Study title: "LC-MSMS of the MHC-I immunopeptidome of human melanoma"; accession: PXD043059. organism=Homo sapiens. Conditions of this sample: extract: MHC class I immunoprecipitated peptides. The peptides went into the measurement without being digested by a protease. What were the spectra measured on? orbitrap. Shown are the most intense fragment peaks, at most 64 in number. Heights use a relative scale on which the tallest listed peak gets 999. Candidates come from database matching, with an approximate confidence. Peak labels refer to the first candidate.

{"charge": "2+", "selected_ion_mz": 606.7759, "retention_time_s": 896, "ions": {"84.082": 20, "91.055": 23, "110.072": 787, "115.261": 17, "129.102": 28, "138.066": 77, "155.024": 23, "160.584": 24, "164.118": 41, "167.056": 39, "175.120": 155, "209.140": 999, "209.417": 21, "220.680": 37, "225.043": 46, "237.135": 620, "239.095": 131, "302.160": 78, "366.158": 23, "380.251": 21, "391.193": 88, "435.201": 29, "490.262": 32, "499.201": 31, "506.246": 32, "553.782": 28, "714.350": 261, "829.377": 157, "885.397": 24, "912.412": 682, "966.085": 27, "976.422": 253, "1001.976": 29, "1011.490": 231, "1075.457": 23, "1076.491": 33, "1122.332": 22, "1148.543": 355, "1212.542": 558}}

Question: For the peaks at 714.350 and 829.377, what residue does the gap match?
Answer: The gap is 115.027, which matches aspartate (D), residue mass 115.027.

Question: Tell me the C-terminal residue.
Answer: Arginine, i.e. R.

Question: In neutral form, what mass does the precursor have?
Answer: First m/z − 1.00728, then × 2: 1211.537 Da.

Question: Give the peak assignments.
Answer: y1 +R (175.120) | y3 +SE (391.193) | y4 +V (490.262) | y6 +SH (714.350) | y7 +D (829.377) | y8 +M(+15.99) (976.422) | b2 +HV (237.135) | b4 +M(+15.99)D (499.201) | y8-CH4SO (912.412) | y9-CH4SO (1011.490) | b3-H2O (366.158) | b4-CH4SO (435.201) | a2 (209.140) | prec (1212.542) | imm H (110.072)

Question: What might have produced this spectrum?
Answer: HVM(+15.99)DSHVSER (99%)

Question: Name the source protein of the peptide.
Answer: Pleckstrin homology domain-containing family G member 3 (PLEKHG3, A1L390), residues 912 to 921.

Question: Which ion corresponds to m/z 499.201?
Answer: m/z 499.201: b4, the first 4 residues (HVMD), charge 1+.